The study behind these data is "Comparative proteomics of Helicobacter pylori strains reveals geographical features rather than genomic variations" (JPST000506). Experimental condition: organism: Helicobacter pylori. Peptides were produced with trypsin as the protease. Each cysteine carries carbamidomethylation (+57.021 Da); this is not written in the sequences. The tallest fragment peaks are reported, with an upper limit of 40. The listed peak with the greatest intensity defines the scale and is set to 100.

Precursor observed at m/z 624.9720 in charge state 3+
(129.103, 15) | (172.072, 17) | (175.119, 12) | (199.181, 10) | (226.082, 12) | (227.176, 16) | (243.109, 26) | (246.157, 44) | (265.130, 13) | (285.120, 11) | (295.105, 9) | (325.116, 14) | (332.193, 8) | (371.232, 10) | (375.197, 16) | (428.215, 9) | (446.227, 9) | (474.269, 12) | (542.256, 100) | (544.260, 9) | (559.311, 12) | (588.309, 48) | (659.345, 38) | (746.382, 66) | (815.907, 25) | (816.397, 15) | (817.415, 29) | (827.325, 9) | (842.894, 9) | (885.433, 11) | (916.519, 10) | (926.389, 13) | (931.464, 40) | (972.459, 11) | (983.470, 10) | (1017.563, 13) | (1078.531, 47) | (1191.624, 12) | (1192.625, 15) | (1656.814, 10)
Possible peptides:
- NGASSQHLFNASANVEAR | very high
Modifications: none | Formula: C77H121N27O28 | Calculated monoisotopic mass: 1871.8874 Da | Mass error: +3.6 ppm | Intensity explained: 57% | Bond coverage: 13 of 17 | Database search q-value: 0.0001 | Observed mass: 1871.894 Da | Residues whose order the peaks leave open: N1-G2, S4-H7
Peak labels: 172.072 [b(2)] | 175.119 [y(1)] | 226.082 [b(3)-NH3] | 243.109 [b(3)] | 246.157 [y(2)] | 375.197 [y(3)] | 474.269 [y(4)] | 588.309 [y(5)] | 659.345 [y(6)] | 746.382 [y(7)] | 815.907 [y(15)++] | 817.415 [y(8)] | 842.894 [y(16)-NH3++] | 931.464 [y(9)] | 1078.531 [y(10)] | 1191.624 [y(11)] | 1192.625 [y(11) isotope]